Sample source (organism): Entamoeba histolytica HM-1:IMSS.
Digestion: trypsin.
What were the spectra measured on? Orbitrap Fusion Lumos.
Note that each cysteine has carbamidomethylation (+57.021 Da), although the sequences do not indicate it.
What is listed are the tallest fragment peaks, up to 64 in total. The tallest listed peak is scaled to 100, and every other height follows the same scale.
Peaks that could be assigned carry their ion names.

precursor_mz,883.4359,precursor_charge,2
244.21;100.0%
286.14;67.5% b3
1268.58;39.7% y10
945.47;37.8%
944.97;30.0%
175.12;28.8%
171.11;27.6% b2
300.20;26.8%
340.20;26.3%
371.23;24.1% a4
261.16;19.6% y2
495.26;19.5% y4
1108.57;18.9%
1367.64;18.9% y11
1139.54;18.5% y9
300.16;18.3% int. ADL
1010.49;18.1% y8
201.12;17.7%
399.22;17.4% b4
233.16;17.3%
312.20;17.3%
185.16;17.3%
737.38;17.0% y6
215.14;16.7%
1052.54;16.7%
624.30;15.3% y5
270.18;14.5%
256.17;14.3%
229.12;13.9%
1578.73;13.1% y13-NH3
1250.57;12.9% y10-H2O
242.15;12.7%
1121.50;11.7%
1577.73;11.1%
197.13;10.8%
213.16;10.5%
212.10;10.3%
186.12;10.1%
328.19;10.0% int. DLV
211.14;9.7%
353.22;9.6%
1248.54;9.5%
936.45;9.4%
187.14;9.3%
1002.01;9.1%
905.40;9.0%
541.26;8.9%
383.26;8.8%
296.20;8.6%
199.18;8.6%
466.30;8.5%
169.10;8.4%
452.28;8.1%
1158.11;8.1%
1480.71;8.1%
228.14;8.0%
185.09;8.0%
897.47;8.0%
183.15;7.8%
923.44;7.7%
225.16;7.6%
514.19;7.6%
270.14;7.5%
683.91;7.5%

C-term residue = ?
That is lysine (K).

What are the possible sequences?
VADLVEESWLESFNK, very high, 99%

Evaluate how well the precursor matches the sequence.
By calculation the m/z is 883.4358, which means an error of +0.1 ppm.

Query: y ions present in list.
y2, y4, y5, y6, y8, y9, y10 and y11.